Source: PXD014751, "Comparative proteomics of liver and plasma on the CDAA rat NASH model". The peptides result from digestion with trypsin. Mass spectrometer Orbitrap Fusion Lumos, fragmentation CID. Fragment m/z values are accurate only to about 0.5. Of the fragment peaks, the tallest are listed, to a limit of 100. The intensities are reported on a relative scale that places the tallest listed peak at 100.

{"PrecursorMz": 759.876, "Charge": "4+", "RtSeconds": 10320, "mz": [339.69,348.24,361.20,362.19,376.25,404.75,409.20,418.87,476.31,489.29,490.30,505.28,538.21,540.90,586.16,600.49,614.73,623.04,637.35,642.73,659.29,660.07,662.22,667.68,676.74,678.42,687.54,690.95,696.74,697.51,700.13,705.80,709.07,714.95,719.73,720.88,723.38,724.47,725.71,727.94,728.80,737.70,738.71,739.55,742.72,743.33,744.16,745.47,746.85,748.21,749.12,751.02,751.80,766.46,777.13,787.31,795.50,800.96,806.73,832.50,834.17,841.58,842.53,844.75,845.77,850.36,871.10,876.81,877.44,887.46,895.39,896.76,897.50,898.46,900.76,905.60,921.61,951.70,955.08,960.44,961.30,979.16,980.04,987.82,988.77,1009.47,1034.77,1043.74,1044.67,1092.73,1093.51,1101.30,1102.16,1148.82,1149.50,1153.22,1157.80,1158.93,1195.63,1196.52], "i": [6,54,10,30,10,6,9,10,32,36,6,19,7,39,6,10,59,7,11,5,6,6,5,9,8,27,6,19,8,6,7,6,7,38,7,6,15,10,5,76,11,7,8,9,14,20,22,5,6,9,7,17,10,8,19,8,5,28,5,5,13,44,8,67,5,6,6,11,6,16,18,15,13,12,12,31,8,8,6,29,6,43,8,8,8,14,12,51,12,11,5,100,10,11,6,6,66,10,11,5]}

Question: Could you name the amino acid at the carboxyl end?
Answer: Arginine, i.e. R.

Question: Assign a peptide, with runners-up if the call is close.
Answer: [TMT6plex]-MQPHLDEFQEK[TMT6plex]WNEEVEAYR
Estimated confidence: 0.99

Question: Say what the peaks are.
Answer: y3 +AYR (409.20), y4 +E (538.21), y5 +V (637.35), y6 +E (766.46), y7 +E (895.39), y8 +N (1009.47), y8^2+ (505.28), y9 +W (1195.63), y10^2+ +K[TMT6plex] (777.13), y11^2+ +E (841.58), y12^2+ +Q (905.60), y13^2+ +F (979.16), y14^2+ +E (1043.74), y15^2+ +D (1101.30), y16^2+ +L (1157.80), b1 +[TMT6plex]-M (361.20), b2 +Q (489.29), b4 +PH (723.38), b4^2+ (362.19), b5^2+ +L (418.87), b6^2+ +D (476.31), b7^2+ +E (540.90), b9^2+ +FQ (678.42), b10^2+ +E (743.33), b11^2+ +K[TMT6plex] (921.61), b13^3+ +WN (714.95), b15^3+ +EE (800.96), y7-H2O (877.44), b11^3+ or b8^2+ (614.73), b2 isotope (490.30), y9 isotope (1196.52)

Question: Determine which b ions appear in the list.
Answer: b1, b2, b4, b5, b6, b7, b9, b10, b11, b13 and b15.

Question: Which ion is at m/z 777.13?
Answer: m/z 777.13 is labelled y10^2+, which refers to the last 10 residues (KWNEEVEAYR), charge 2+.